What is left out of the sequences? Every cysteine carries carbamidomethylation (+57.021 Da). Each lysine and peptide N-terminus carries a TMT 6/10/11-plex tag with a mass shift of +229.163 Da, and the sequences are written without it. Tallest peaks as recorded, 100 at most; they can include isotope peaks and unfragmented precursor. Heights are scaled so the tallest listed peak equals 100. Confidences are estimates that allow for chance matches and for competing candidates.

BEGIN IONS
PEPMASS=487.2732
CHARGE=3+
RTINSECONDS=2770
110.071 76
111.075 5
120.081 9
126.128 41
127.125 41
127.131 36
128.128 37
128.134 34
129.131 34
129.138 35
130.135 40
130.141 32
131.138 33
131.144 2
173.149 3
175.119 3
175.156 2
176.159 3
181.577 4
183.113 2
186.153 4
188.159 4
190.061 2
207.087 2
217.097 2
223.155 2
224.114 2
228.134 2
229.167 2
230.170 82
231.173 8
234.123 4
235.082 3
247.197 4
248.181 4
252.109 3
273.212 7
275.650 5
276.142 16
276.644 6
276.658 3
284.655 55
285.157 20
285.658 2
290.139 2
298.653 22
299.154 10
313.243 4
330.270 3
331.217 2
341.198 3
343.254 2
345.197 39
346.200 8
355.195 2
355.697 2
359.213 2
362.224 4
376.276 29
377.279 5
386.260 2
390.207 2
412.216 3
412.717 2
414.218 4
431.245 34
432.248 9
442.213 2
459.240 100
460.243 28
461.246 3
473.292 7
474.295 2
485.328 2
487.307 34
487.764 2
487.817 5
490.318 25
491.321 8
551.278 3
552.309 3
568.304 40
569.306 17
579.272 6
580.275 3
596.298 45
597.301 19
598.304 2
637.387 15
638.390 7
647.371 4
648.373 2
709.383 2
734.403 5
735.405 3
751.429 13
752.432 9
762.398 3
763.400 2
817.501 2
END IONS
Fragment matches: 110.071 (imm H), 111.075 (imm H+i), 120.081 (imm F), 126.128 (reporter ion), 127.125 (reporter ion), 127.131 (reporter ion), 128.128 (reporter ion), 128.134 (reporter ion), 129.131 (reporter ion), 129.138 (reporter ion), 130.135 (reporter ion), 130.141 (reporter ion), 131.138 (reporter ion), 131.144 (reporter ion), 224.114 (int NH-CO), 228.134 (int LN), 230.170 (cleaved tag), 231.173 (cleaved tag+i), 252.109 (int NH), 290.139 (b3-NH3^2), 298.653 (b3^2), 299.154 (b3^2+i), 345.197 (b1), 346.200 (b1+i), 355.195 (b4^2), 355.697 (b4^2+i), 376.276 (y1), 377.279 (y1+i), 412.216 (b5^2), 412.717 (b5^2+i), 431.245 (a2), 432.248 (a2+i), 442.213 (b2-NH3), 459.240 (b2), 460.243 (b2+i), 461.246 (b2+2i), 473.292 (y2-NH3), 474.295 (y2-NH3+i), 490.318 (y2), 491.321 (y2+i), 568.304 (a3), 569.306 (a3+i), 579.272 (b3-NH3), 580.275 (b3-NH3+i), 596.298 (b3), 597.301 (b3+i), 598.304 (b3+2i), 637.387 (y3), 638.390 (y3+i), 709.383 (b4), 734.403 (y4-NH3), 735.405 (y4-NH3+i), 751.429 (y4), 752.432 (y4+i)
Proposed peptide: DNHLNFNK, probability 99%
Mods: only the fixed ones
Elemental formula: C59[13C]8H104N16[15N]2O18
Precursor error: -0.5 ppm
Bonds covered: 7 of 7
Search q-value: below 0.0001
Species: Mus musculus
Measured neutral mass: 1458.798 Da
Order not shown by the fragments: none

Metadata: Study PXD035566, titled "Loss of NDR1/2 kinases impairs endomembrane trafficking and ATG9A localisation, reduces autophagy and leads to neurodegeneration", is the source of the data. In terms of species, the sample is from Mus musculus. Experimental condition: strain: C57BL/6J background; material: hippocampus; time: postnatal day 20; extract: total proteome (phospho-enrichment flow-through), high-pH reversed-phase fraction; tmt mix: 5 control and 5 Ndr1/2 double knockout hippocampi; fraction: high-pH fraction 4. Protein cleavage by trypsin. Mass spectrometer: Orbitrap Eclipse. Fragmentation method: HCD.